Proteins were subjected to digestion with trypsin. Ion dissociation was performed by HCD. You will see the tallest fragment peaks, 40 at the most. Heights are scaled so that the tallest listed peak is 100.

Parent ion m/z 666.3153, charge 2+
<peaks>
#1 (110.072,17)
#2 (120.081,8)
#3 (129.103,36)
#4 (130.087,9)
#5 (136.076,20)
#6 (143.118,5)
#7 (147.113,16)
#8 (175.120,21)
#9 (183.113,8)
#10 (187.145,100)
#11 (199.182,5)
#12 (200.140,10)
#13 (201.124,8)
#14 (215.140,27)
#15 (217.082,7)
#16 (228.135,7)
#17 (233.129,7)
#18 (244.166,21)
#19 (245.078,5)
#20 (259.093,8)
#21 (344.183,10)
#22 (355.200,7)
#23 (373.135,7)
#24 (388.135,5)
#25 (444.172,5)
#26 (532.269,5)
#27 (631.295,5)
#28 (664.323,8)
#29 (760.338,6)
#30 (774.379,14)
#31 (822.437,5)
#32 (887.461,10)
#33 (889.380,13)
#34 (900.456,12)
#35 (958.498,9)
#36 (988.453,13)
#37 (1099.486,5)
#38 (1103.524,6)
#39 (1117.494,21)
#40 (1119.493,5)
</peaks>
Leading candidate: TIEVEEEEEPK (0.99)
Elemental formula: C56H90N12O25 | Matched intensity: 59% | Backbone bonds with an ion: 7 of 10
Assignments:
147.113 → y1
244.166 → y2
631.295 → y5
760.338 → y6
889.380 → y7
988.453 → y8
1117.494 → y9
215.140 → b2
344.183 → b3
129.103 → y1-H2O
130.087 → y1-NH3
355.200 → y3-H2O
1099.486 → y9-H2O
187.145 → a2
259.093 → internal EE
388.135 → internal EEE